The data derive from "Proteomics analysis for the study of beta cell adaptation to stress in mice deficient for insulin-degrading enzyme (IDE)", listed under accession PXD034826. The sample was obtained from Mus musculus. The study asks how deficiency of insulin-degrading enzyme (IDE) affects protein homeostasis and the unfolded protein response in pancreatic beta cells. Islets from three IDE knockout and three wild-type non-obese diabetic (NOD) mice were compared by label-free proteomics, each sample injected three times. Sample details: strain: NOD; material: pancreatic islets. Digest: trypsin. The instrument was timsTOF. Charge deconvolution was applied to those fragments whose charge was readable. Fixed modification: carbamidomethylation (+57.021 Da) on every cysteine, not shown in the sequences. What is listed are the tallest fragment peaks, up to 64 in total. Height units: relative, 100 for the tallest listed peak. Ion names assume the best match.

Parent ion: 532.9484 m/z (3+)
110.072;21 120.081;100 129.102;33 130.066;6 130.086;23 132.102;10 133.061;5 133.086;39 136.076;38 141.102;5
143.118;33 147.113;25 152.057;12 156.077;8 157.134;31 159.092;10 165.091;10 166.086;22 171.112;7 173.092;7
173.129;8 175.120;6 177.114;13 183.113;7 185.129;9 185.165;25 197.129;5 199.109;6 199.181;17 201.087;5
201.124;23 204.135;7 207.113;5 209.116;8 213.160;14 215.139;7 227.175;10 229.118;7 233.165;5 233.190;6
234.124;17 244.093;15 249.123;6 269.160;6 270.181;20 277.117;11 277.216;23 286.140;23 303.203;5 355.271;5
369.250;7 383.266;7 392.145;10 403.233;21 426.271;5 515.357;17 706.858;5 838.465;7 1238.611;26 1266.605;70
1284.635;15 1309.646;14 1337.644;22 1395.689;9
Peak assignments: {"imm. F": 120.081, "y1-H2O": 129.102, "y1-NH3": 130.086, "y1": 147.113, "a2": 157.134, "b2": 185.129, "b4": 426.271, "y13²⁺": 706.858, "a12": 1238.611, "b12": 1266.605, "a13": 1309.646, "b13": 1337.644, "y13-NH3": 1395.689}
Proposed sequence: ALQLGTLFSPAEALK, carrying a calcium ion in place of two protons (+37.947 Da) at an undetermined site, about even